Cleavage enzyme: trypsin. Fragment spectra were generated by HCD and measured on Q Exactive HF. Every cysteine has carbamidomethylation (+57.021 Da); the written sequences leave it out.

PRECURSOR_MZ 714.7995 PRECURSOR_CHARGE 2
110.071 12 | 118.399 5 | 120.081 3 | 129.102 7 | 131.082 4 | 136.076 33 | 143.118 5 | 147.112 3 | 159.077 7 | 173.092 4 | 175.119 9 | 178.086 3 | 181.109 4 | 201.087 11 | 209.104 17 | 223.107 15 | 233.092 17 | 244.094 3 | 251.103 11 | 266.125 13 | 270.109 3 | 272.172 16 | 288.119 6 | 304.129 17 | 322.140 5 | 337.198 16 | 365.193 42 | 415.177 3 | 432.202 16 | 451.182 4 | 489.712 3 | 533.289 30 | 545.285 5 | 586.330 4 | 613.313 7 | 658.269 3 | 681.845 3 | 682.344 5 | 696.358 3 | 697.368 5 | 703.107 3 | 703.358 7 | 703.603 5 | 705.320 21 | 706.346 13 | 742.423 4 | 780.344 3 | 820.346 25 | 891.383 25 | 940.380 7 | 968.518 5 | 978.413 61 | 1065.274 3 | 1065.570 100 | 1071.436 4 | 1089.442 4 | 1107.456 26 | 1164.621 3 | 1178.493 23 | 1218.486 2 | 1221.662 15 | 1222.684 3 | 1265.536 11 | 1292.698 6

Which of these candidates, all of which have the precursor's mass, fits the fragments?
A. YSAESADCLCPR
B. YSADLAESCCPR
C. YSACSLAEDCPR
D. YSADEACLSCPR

Candidate A.

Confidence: almost certain
Identified fragments: y1 at 175.119, y2 at 272.172, y3 at 432.202, y4 at 545.285, y5 at 705.320, y6 at 820.346, y7 at 891.383, y8 at 978.413, y8^2 at 489.712, y9 at 1107.456, y10 at 1178.493, y11 at 1265.536, b2 at 251.103, b3 at 322.140, b4 at 451.182, y3-NH3 at 415.177, y9-H2O at 1089.442, b2-H2O at 233.092, b3-H2O at 304.129, a2 at 223.107, internal SA-CO at 131.082, internal SA at 159.077, internal AE-CO at 173.092, internal AE at 201.087, internal SAE-H2O at 270.109, internal SAE at 288.119, immonium Y at 136.076